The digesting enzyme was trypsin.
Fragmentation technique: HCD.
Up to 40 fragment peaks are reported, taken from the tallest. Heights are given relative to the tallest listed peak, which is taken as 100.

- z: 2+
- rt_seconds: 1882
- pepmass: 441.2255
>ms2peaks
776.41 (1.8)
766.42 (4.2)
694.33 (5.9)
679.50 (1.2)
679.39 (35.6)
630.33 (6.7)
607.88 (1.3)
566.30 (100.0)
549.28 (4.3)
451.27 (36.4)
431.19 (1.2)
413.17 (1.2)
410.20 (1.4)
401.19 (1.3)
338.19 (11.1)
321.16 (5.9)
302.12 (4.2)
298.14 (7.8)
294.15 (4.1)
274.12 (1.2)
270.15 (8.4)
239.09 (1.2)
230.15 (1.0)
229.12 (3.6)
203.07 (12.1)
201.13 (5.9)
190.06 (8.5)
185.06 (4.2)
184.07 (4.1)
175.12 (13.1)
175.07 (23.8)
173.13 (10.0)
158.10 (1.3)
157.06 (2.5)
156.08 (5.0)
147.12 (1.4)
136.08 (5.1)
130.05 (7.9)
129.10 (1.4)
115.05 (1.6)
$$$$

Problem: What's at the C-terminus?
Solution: That is arginine (R).

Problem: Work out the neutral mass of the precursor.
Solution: 880.436 Da, obtained as 2 × (m/z − 1.00728).

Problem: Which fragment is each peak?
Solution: 175.12: y1 +R; 338.19: y2 +Y; 451.27: y3 +L; 566.30: y4 +D; 679.39: y5 +I; 766.42: y6 +S; 203.07: b2 +DS; 431.19: b4 +ID; 158.10: y1-NH3; 321.16: y2-NH3; 549.28: y4-NH3; 185.06: b2-H2O; 298.14: b3-H2O; 413.17: b4-H2O; 175.07: a2; 173.13: SI-CO internal; 201.13: SI internal; 229.12: ID internal; 136.08: imm. Y

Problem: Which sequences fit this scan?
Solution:
1. DSIDLYR: 99%

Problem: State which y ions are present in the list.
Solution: y1, y2, y3, y4, y5 and y6.

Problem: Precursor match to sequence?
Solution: The calculated m/z equals 441.2218; accordingly, the error equals +8.4 ppm.

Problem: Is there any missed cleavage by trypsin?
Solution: Missed sites: 0.